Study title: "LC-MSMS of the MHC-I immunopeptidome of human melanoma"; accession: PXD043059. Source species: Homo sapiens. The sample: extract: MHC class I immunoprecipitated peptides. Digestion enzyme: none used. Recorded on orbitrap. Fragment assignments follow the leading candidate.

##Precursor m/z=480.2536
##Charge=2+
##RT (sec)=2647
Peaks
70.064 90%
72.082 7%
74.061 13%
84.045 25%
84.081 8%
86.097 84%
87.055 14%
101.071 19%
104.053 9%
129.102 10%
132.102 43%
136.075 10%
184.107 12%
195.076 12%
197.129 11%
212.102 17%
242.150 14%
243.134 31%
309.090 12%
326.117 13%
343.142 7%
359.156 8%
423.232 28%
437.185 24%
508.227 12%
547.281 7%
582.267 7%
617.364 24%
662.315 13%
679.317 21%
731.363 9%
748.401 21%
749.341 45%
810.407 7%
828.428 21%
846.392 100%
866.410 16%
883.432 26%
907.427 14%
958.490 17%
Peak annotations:
| m/z | ion |
|---|---|
| 132.10 | y1 |
| 617.36 | y6 |
| 748.40 | y7 |
| 423.23 | y8^2 |
| 212.10 | b2 |
| 343.14 | b3 |
| 242.15 | y2-H2O |
| 243.13 | y2-NH3 |
| 828.43 | y8-NH3 |
| 195.08 | b2-NH3 |
| 326.12 | b3-NH3 |
| 582.27 | b6-NH3 |
| 87.06 | a1 |
| 184.11 | a2 |
| 70.06 | Imm-P |
| 74.06 | Imm-T |
| 84.05 | Imm-Q-NH3 |
| 84.08 | Imm-K-NH3 |
| 86.10 | Imm-L/I |
| 101.07 | Imm-Q |
| 104.05 | Imm-M |
Sequence: NPMKAGTQL, 0.99
Mods: none | Elemental formula: C40H70N12O13S | Calculated mass: 958.4906 Da | Mass error: +2.1 ppm | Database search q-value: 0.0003 | Measured neutral mass: 958.493 Da | Order taken from the database: K4-Q8